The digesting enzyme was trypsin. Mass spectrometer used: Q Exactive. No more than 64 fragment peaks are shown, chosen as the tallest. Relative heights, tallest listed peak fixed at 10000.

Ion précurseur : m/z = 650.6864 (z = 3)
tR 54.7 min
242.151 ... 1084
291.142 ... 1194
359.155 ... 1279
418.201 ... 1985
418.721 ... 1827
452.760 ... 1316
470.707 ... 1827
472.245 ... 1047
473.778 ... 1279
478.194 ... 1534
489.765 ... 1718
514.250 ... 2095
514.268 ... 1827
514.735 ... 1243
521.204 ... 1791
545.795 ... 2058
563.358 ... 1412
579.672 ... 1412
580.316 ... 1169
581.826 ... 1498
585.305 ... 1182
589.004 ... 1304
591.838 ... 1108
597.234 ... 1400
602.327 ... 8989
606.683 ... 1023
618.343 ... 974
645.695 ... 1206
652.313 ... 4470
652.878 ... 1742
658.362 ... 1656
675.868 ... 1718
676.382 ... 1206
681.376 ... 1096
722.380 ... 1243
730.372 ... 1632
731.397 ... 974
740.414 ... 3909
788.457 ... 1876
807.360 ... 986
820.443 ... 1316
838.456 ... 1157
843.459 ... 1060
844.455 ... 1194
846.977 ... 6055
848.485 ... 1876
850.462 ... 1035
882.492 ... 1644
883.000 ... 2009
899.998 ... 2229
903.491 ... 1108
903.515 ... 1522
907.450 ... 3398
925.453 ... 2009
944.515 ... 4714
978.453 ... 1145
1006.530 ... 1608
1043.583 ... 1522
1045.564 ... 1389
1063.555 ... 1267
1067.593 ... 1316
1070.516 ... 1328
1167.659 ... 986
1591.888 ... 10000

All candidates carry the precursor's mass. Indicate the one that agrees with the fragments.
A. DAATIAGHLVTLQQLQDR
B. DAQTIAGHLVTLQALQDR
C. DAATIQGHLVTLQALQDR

C, that is, DAATIQGHLVTLQALQDR.

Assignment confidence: confident
Marked peaks: 242.151 internal IQ; 359.155 b4; 418.201 y3; 472.245 b5; 514.268 y4-NH3; 585.305 y5-NH3; 602.327 y5; 675.868 y12(2+); 730.372 y6; 731.397 y13-NH3(2+); 838.456 y15-NH3(2+); 843.459 y7; 846.977 y15(2+); 882.492 y16(2+); 883.000 y16(2+)+i; 907.450 b9; 944.515 y8; 1006.530 b10; 1043.583 y9; 1591.888 y14